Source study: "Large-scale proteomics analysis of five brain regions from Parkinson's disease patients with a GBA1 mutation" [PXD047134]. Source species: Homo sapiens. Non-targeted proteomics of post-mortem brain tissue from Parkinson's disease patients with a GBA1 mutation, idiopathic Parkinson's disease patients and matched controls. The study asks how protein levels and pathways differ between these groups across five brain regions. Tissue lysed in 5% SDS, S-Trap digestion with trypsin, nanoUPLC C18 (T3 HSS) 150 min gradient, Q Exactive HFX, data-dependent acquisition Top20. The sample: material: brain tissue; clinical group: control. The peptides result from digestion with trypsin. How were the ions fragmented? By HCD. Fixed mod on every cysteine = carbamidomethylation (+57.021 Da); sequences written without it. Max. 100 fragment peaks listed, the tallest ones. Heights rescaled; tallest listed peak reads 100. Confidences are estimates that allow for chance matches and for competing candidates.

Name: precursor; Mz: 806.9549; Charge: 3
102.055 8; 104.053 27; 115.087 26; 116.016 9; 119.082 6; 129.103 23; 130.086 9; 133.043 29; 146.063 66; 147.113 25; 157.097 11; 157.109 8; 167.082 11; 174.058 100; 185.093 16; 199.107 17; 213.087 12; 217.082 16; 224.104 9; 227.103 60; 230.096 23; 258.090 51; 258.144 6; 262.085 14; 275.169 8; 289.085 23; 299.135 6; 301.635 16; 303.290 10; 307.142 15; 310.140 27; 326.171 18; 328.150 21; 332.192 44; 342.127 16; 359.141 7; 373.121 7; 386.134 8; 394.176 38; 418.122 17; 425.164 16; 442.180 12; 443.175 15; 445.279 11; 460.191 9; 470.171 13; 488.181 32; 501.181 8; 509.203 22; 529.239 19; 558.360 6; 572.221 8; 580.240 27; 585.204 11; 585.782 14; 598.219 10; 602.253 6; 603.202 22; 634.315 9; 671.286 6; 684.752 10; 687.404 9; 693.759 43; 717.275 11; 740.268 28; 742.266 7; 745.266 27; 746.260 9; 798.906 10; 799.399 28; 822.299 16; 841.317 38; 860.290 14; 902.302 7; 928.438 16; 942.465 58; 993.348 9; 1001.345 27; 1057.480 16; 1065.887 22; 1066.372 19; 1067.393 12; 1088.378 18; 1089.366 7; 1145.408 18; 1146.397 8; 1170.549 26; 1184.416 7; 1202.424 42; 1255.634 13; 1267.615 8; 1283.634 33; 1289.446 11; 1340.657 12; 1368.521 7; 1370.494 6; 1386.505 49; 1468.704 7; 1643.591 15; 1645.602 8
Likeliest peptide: [Acetyl]-MDPETCPCPSGGSCTCADSCK (prob. 99%)
Molecular formula: C90H143N27O39S6 | Theoretical neutral mass: 2417.8361 Da | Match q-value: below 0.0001 | Protein: Metallothionein-3 (MT3, P25713) | Location: 1-21 | Protein's organism: Homo sapiens
Peak assignments: 174.06 = b1+ | 146.06 = a1+ | 1386.51 = y13+ | 693.76 = y13++ | 1202.42 = y11+ | 394.18 = y3+ | 841.32 = y7+ | 488.18 = internal PETC | 133.04 = Imm-C(cam) | 740.27 = y6+ | 745.27 = internal PETCPC | 104.05 = Imm-M | 1001.35 = y8+ | 580.24 = y5+ | 310.14 = internal PET-H2O | 147.11 = y1+ | 289.09 = b2+ | 129.10 = y1-H2O+ | 509.20 = y4+ | 1065.89 = y19++ | 328.15 = internal PET | 1088.38 = y9+ | 1145.41 = y10+ | 418.12 = internal CPC | 822.30 = y15++ | 342.13 = internal DPE | 307.14 = y2+ | 1643.59 = y15+ | 443.18 = internal DPET | 1289.45 = y12+ | 598.22 = b5-H2O+ | 684.75 = y13-H2O++ | 130.09 = y1-NH3+ | 102.06 = Imm-E | 386.13 = b3+ | 501.18 = y8++ | 1184.42 = y11-H2O+ | 299.14 = internal PSGG
Another precursor seems to contribute: RHVFGESDELIGQK, charge 2, m/z 807.92; its peaks: 275.17 = y2+ | 332.19 = y3+ | 445.28 = y4+ | 558.36 = y5+ | 687.40 = y6+ | 1170.55 = b10+ | 1283.63 = b11+ | 1340.66 = b12+